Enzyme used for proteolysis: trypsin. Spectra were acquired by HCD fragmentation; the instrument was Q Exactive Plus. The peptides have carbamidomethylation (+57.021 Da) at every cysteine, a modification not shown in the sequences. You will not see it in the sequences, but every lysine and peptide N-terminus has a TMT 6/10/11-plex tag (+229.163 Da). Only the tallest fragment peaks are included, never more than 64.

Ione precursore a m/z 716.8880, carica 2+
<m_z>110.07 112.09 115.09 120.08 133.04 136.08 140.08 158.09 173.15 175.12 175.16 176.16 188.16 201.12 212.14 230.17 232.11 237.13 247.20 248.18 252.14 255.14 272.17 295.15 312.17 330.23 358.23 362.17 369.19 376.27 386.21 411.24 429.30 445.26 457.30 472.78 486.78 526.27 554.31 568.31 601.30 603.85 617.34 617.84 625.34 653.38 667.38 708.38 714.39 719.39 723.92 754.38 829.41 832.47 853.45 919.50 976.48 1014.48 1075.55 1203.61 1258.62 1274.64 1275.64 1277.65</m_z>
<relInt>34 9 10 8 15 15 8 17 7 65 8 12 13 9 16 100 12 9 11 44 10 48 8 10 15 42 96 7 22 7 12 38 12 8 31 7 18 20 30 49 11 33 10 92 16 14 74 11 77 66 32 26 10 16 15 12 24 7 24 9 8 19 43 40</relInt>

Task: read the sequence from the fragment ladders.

The precursor appears at m/z 716.8880 with charge 2+; its neutral mass is 1431.761 Da.

The y ions, taken from the C-terminus, build up from water plus a proton (19.018):
y1 175.12: +156.10 = R
y2 272.17: +97.05 = P
y 386.21: +114.04 = a mass that would fit N, or G + G
y 601.30: +215.09 = a mass that would fit N + T, or Q + S
y 714.39: +113.09 = L/I
y 829.41: +115.02 = D
y 976.48: +147.07 = F
y 1075.55: +99.07 = V
End of the y ladder to MH+: 357.22 = Q with the terminal +229.16

b series read N-terminus first; origin at a proton (1.007):
b1 358.23: +357.22 = Q with the terminal +229.16
b2 457.30: +99.07 = V
b4 719.39: +262.09 = a mass that would fit D + F, or M + M
b5 832.47: +113.08 = L/I
b6 919.50: +87.03 = S

Across the two ladders, b 919.50 to the complement of y 386.21: 128.07 = Q

These singly charged ions give only part of the sequence: QVFDLSQ[114.04]PR. Leu and Ile weigh the same, so both are written L.

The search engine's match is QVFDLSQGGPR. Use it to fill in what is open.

GG accounts for the 114.04 gap (calc. 114.043).
Total: 1431.767 Da calculated, 1431.761 Da from the precursor.

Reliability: almost certain
What each peak is: immonium R-NH3 = 112.09 | immonium F = 120.08 | y1-NH3 = 158.09 | y1 = 175.12 | cleaved tag = 230.17 | y2-NH3 = 255.14 | y2 = 272.17 | y3-NH3 = 312.17 | a1 = 330.23 | b1 = 358.23 | internal-VFD = 362.17 | y4-NH3 = 369.19 | y4 = 386.21 | a2 = 429.30 | b2 = 457.30 | y6 = 601.30 | p-NH3(2+) = 708.38 | y7 = 714.39 | b4 = 719.39 | y8 = 829.41 | b5 = 832.47 | b6 = 919.50 | y9 = 976.48 | y10 = 1075.55